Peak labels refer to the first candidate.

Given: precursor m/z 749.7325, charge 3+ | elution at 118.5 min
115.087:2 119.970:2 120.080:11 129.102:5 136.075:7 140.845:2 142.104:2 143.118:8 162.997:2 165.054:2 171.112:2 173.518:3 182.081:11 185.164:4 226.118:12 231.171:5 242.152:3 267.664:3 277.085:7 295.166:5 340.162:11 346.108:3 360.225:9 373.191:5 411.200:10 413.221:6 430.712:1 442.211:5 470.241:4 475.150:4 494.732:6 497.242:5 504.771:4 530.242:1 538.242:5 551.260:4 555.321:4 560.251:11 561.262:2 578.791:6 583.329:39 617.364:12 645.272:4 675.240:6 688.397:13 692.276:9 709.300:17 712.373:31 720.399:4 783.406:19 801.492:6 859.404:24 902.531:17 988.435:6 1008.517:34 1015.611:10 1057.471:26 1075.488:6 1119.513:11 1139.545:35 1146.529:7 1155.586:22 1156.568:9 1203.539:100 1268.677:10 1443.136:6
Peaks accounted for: [(129.102, "y1-18"), (136.075, "Imm-Y"), (360.225, "y4"), (617.364, "y7"), (688.397, "y8"), (692.276, "b6-17"), (709.300, "b6"), (801.492, "y9"), (902.531, "y10"), (1015.611, "y11")]
Interpretation: M[Oxidation]NNYGIPQNAIITIAGTVGVGK (probable, 90%)
Molecular formula: C98H163N27O31S | Calculated mass: 2246.1729 Da | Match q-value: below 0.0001 | Neutral mass: 2246.176 Da | Order not shown by the fragments: M1-I6, P7-I11, G16-V18, G19-K22

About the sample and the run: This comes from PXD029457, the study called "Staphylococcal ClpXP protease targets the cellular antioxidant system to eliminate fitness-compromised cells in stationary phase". Organism of origin: Staphylococcus aureus. Protein cleavage by trypsin. Spectra were acquired on Orbitrap Fusion Lumos.